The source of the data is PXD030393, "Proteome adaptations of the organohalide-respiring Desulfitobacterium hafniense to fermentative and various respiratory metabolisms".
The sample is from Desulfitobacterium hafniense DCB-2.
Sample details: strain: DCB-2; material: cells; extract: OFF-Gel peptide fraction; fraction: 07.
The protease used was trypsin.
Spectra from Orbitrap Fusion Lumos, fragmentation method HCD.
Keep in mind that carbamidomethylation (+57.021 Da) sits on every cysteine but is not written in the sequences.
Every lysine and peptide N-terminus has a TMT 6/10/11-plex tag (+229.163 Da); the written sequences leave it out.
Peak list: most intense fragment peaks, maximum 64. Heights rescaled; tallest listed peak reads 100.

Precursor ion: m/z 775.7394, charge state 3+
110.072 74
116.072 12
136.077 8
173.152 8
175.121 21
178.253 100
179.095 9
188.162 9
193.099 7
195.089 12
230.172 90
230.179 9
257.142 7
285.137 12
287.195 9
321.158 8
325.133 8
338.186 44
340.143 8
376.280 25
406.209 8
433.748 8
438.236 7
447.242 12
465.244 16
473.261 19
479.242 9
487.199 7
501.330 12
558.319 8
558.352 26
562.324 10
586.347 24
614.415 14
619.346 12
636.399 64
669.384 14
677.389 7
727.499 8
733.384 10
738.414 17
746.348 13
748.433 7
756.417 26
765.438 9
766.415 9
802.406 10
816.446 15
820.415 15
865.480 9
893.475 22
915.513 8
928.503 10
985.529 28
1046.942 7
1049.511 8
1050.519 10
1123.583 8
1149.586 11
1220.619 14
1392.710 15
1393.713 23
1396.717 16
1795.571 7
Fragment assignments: 230.172 -> whole tag, 110.072 -> H immonium, 636.399 -> y3, 985.529 -> y6, 558.352 -> a4, 756.417 -> b6-CH4SO, 376.280 -> y1, 586.347 -> b4, 893.475 -> b7-CH4SO, 473.261 -> b3, 820.415 -> b6, 669.384 -> b5-CH4SO, 733.384 -> b5, 928.503 -> y5, 802.406 -> b6-H2O, 479.242 -> b7 2+, 765.438 -> y4, 287.195 -> b1, 136.077 -> Y immonium, 487.199 -> int HGYE
Rank 1: GEGIM(ox)SHVFHGYEPYK [99%]
Modifications: oxidation on M5
Precursor error: +12.8 ppm
Matched intensity: 46%
Backbone bonds with an ion: 11 of 15
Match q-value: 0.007
From protein: Large ribosomal subunit assembly factor BipA (bipA, B8FWE0)
Position in protein: 462-477